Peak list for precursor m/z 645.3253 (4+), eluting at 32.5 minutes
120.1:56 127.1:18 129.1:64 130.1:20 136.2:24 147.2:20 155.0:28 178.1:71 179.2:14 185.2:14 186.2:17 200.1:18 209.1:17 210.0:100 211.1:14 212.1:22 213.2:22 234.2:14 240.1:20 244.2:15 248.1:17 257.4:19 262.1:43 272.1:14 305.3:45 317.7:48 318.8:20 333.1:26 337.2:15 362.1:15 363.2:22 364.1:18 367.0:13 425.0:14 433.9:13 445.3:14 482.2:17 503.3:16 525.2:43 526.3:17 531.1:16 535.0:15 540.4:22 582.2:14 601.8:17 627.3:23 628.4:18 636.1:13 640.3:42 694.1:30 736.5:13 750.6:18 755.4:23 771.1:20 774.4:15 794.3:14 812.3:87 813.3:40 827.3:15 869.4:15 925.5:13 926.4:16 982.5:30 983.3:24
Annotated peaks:
y1: 147.2
y2: 248.1
y3: 305.3
y5: 525.2
y6: 640.3
y7: 755.4
y8: 812.3
y9: 925.5
y10: 982.5
y11(2+): 540.4
b2: 262.1
b3: 333.1
b13(2+): 694.1
b14(2+): 750.6
y1-H2O: 129.1
b12-H2O(2+): 627.3
imm(F): 120.1
imm(Y): 136.2
y5 iso1: 526.3
y8 iso1: 813.3
y10 iso1: 983.3
Likeliest peptide: FNAK[+57.0215]PGVIDSKGDIPGLGDDGYGTK (0.50) or FNAKPGVIDSK[+57.0215]GDIPGLGDDGYGTK (0.05) or [+57.0215]-FNAKPGVIDSKGDIPGLGDDGYGTK (0.05)
The doubt is over which residue is modified.
Observed mass: 2577.272 Da

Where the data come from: The biological source of the sample is Rattus norvegicus. Experimental condition: strain: Sprague-Dawley; material: brain lysate pull-down; extract: streptavidin pull-down, in-gel tryptic digest. The protease used was trypsin. Spectra from Orbitrap Fusion Lumos, fragmentation method HCD. The fragment scans are low resolution (about ±0.5 m/z).